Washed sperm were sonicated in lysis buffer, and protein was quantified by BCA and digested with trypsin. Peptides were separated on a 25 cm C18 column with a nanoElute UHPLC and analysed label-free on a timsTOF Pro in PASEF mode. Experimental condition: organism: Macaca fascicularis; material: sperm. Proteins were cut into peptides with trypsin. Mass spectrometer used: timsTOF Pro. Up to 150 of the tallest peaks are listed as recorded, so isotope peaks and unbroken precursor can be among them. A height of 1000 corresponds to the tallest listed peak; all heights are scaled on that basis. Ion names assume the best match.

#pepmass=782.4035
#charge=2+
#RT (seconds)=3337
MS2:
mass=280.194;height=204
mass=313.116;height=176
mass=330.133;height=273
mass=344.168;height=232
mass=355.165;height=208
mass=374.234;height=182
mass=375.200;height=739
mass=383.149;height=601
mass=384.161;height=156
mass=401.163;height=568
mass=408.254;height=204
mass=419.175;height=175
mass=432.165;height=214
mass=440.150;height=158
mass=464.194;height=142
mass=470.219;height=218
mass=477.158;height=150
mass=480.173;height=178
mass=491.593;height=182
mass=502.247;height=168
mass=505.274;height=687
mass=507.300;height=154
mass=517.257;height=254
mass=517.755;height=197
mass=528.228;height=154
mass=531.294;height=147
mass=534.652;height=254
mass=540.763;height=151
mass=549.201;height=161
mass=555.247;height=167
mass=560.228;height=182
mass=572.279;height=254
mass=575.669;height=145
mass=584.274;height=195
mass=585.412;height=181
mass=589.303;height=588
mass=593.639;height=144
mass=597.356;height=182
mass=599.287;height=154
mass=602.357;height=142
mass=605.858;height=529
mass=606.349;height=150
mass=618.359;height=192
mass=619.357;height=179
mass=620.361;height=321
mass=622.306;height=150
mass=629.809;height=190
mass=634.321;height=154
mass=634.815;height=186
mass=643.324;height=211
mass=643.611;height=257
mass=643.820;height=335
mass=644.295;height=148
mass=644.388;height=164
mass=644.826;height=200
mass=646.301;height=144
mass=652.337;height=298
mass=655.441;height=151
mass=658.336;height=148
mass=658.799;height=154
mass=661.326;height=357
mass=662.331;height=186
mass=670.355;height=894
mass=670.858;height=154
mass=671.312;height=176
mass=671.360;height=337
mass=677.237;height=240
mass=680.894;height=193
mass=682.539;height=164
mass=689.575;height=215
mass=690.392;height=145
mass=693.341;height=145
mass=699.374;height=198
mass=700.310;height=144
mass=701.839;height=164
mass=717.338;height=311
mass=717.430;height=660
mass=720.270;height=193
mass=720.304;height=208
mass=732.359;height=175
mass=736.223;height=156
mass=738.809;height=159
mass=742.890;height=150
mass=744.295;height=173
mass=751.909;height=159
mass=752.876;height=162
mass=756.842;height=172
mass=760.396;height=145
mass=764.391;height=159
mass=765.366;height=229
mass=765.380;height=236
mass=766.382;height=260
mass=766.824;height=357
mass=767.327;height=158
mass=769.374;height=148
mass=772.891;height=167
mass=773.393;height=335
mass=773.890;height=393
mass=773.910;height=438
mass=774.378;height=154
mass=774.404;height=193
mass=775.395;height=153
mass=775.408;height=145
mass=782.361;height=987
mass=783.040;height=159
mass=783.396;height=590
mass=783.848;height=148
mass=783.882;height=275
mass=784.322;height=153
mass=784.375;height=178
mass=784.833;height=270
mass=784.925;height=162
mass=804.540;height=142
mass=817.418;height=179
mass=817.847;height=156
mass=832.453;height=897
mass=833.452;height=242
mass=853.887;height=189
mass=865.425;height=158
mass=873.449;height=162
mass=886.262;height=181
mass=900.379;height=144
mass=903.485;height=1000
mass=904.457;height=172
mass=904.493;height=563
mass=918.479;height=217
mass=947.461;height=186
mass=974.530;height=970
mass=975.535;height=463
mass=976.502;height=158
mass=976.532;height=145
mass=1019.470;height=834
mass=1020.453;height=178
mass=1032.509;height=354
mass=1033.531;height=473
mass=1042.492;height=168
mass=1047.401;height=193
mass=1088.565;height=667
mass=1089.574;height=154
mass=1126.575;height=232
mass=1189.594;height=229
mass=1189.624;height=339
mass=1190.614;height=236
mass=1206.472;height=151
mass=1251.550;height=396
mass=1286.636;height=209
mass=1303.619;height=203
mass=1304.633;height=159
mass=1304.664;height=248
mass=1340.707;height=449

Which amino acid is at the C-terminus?
Lysine, i.e. K.

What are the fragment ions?
374.234 y4; 375.200 b3; 505.274 y5; 572.279 b5-H2O; 618.359 y6; 643.324 b6-H2O; 643.820 y13-NH3 2+; 644.295 b6-NH3; 652.337 y13 2+; 661.326 b6; 662.331 b6 isotope; 717.430 y7; 732.359 b7; 773.393 precursor-H2O 2+; 773.890 precursor-H2O 2+ isotope; 773.910 precursor-NH3 2+; 832.453 y8; 833.452 y8 isotope; 903.485 y9; 904.493 y9 isotope; 974.530 y10; 975.535 y10 isotope; 976.532 y10 2nd isotope; 1042.492 b10-NH3; 1088.565 y11; 1089.574 y11 isotope; 1189.624 y12; 1286.636 y13-NH3

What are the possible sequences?
FINTNAADVIMGVAK (0.99)